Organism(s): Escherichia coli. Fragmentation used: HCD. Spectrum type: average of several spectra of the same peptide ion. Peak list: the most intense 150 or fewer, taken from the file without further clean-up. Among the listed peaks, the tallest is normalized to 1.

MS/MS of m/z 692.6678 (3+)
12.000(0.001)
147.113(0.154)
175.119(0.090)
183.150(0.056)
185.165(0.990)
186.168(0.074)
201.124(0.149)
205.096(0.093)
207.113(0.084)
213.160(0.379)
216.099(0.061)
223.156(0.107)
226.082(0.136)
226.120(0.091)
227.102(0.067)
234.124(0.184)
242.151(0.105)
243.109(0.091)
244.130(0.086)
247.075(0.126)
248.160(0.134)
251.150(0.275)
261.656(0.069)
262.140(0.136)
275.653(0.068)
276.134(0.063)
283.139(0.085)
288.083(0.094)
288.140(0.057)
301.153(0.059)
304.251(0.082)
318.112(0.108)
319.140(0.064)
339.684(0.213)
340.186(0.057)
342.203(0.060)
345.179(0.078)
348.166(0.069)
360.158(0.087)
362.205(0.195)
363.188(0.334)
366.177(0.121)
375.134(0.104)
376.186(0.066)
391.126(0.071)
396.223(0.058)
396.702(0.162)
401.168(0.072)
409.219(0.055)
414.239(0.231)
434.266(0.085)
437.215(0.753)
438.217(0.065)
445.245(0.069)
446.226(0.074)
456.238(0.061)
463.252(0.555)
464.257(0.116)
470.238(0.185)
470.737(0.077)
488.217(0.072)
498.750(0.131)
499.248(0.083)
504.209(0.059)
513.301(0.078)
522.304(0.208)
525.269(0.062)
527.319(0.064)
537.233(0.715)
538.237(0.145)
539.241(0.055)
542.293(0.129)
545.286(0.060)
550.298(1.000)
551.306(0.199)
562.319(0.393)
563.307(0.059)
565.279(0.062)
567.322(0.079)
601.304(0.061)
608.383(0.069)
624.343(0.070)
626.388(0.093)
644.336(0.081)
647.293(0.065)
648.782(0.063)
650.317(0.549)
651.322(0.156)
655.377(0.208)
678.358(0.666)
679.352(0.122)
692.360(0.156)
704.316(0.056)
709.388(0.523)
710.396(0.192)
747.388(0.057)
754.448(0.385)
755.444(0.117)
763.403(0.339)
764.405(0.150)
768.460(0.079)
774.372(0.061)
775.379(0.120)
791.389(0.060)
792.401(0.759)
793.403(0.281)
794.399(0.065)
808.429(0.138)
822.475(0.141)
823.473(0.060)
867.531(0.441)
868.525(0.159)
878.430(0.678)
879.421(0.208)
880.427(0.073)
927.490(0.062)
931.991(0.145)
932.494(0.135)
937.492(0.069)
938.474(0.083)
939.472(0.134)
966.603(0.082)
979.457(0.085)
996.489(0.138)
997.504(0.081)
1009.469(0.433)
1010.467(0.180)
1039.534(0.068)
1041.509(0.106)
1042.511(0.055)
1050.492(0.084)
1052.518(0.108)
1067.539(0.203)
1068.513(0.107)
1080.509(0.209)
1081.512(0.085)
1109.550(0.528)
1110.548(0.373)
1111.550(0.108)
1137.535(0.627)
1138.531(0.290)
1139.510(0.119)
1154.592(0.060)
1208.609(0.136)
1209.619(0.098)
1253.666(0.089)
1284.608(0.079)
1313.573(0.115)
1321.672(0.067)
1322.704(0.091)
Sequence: HLDAIQNFGAMDILC[Propionamide]TDK
Confidence in the match: secure
Modified residues: propionamide on C15
Explained intensity: 53%
Backbone bonds with an ion: 16 of 17
Source protein: Magnesium-transporting ATPase, P-type 1 (mgtA, P0ABB8)
Protein positions: 357-374
Species: Escherichia coli
Stretches of unproven order: H1-L2
Assigned peaks: 147.113 (y1), 205.096 (FG internal), 223.156 (a2), 242.151 (IQ internal), 243.109 (QN internal), 244.130 (y2-H2O), 247.075 (MD internal), 251.150 (b2), 262.140 (y2), 275.653 (b5++), 276.134 (FGA internal), 288.140 (LC[Propionamide] internal), 318.112 (AMD internal), 319.140 (NFG internal), 339.684 (b6++), 340.186 (b6++ isotope), 342.203 (DIL internal), 345.179 (y3-H2O), 348.166 (b3-H2O), 360.158 (MDI internal), 363.188 (y3), 366.177 (b3), 375.134 (GAMD internal), 391.126 (C[Propionamide]TD internal), 396.702 (b7++), 409.219 (a4), 437.215 (b4), 438.217 (b4 isotope), 470.238 (b8++), 470.737 (b8++ isotope), 498.750 (b9++), 499.248 (b9++ isotope), 504.209 (LC[Propionamide]TD internal), 522.304 (a5), 537.233 (y4), 538.237 (y4 isotope), 539.241 (y4 2nd isotope), 550.298 (b5), 551.306 (b5 isotope), 648.782 (b12-NH3++), 650.317 (y5), 651.322 (y5 isotope), 678.358 (b6), 679.352 (b6 isotope), 763.403 (y6), 764.405 (a7), 775.379 (b7-NH3), 792.401 (b7), 793.403 (b7 isotope), 794.399 (b7 2nd isotope), 878.430 (y7), 879.421 (y7 isotope), 880.427 (y7 2nd isotope), 939.472 (b8), 979.457 (b9-NH3), 996.489 (b9), 997.504 (b9 isotope), 1009.469 (y8), 1010.467 (y8 isotope), 1050.492 (b10-NH3), 1080.509 (y9), 1081.512 (y9 isotope), 1137.535 (y10), 1138.531 (y10 isotope), 1284.608 (y11)